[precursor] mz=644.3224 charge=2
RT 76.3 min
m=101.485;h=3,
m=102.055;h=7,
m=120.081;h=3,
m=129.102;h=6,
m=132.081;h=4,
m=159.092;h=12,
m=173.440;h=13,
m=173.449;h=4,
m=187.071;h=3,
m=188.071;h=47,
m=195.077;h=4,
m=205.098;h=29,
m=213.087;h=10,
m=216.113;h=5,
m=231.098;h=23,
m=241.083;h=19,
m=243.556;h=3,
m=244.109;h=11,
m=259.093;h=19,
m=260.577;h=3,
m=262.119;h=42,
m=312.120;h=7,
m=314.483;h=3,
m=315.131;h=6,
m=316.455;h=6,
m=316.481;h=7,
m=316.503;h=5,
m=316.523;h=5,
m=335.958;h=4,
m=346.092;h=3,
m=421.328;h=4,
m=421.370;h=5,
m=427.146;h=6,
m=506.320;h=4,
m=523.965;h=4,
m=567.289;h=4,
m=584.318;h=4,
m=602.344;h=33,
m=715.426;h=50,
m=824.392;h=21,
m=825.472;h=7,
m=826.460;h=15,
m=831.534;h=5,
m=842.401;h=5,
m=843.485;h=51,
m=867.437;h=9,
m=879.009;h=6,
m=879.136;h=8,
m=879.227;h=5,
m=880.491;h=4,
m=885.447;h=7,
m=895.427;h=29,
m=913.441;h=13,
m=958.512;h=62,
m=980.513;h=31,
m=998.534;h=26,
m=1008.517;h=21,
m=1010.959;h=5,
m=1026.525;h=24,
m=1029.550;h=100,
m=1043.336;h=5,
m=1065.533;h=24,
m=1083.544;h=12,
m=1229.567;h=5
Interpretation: EEADQLRALGW [confident, 99%]
Calculated mass: 1286.6255 Da; Mass error: +3.7 ppm; Bond coverage: 9 of 10; Protein match: Peroxisomal leader peptide-processing protease (TYSND1, Q2T9J0); Residues: 174-184; Observed mass: 1286.630 Da
Fragment assignments:
y(9) 1029.55
y(8) 958.51
y(7) 843.49
y(6) 715.43
y(2) 262.12
y(5) 602.34
b(8)-H2O 895.43
y(1) 205.10
a(9) 998.53
b(10)-H2O 1065.53
b(9) 1026.53
a(2) 231.10
b(7)-H2O 824.39
b(9)-H2O 1008.52
b(2)-H2O 241.08
b(2) 259.09
y(7)-NH3 826.46
b(8) 913.44
b(10) 1083.54
imm(W) 159.09
y(2)-H2O 244.11
a(1) 102.06
a(8) 885.45
b(3)-H2O 312.12
b(4)-H2O 427.15
int. ADQ 315.13
b(7) 842.40
int. AD 187.07

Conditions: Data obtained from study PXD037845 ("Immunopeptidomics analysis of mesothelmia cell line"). Sample origin: Homo sapiens. These peptides were analyzed without prior protease digestion. Measurements were performed with Orbitrap Fusion as the instrument.